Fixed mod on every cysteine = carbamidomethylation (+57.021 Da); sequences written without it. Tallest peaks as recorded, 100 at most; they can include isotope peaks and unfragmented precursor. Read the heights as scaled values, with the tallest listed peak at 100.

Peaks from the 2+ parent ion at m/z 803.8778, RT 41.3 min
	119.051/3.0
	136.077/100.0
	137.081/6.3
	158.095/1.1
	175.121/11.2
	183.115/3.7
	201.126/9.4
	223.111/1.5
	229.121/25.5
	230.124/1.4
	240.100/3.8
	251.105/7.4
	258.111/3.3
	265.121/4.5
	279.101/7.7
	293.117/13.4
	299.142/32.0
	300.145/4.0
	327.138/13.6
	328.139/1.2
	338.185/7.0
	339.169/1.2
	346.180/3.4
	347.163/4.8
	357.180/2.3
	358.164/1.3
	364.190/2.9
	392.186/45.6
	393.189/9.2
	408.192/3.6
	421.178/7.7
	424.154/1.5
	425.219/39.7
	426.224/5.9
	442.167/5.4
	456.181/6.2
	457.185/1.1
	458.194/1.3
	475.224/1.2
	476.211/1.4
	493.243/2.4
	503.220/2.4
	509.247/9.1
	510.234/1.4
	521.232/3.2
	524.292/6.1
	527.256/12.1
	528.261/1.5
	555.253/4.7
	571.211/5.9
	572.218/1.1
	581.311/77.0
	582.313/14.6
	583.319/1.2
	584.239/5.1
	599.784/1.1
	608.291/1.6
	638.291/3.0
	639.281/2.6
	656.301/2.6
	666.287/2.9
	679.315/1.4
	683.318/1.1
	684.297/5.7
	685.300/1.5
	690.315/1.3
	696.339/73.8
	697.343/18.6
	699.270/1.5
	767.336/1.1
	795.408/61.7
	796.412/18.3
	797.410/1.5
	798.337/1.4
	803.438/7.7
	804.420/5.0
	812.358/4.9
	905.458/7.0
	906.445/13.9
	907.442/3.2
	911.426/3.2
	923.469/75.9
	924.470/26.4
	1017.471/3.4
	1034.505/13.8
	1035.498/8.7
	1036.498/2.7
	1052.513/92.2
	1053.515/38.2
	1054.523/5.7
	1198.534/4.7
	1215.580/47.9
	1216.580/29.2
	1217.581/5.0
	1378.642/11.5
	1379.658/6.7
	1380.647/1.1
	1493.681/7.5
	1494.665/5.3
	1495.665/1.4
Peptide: LDYYEQVDGVSYR (0.99)
Modifications: none
Monoisotopic mass: 1605.7311 Da
Species: Homo sapiens
Measured neutral mass: 1605.741 Da
Fragment assignments:
136.077  imm. Y
137.081  imm. Y+i
158.095  y1-NH3
175.121  y1
201.126  a2
223.111  SY-CO internal
229.121  b2
230.124  b2+i
240.100  EQ-H2O internal
251.105  SY internal
258.111  EQ internal
265.121  YE-CO internal
279.101  DY internal
293.117  YE internal
299.142  YY-CO internal
300.145  YY-CO internal+i
327.138  YY internal
328.139  YY internal+i
338.185  y2
339.169  EQV-H2O internal
357.180  EQV internal
364.190  a3
392.186  b3
393.189  b3+i
408.192  y3-NH3
421.178  YEQ internal
425.219  y3
426.224  y3+i
442.167  DYY internal
456.181  YYE internal
457.185  YYE internal+i
524.292  y4
527.256  a4
528.261  a4+i
555.253  b4
571.211  DYYE internal
572.218  DYYE internal+i
581.311  y5
582.313  y5+i
583.319  y5+2i
584.239  YYEQ internal
599.784  y10-NH3^2
608.291  y10^2
656.301  a5
666.287  b5-H2O
679.315  y6-NH3
684.297  b5
685.300  b5+i
696.339  y6
697.343  y6+i
795.408  y7
796.412  y7+i
797.410  y7+2i
812.358  b6
905.458  y8-H2O
906.445  y8-NH3
907.442  y8-NH3+i
911.426  b7
923.469  y8
924.470  y8+i
1034.505  y9-H2O
1052.513  y9
1053.515  y9+i
1054.523  y9+2i
1215.580  y10
1216.580  y10+i
1217.581  y10+2i
1378.642  y11
1493.681  y12

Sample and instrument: The sample under study is from Homo sapiens. The data were collected using HCD fragmentation.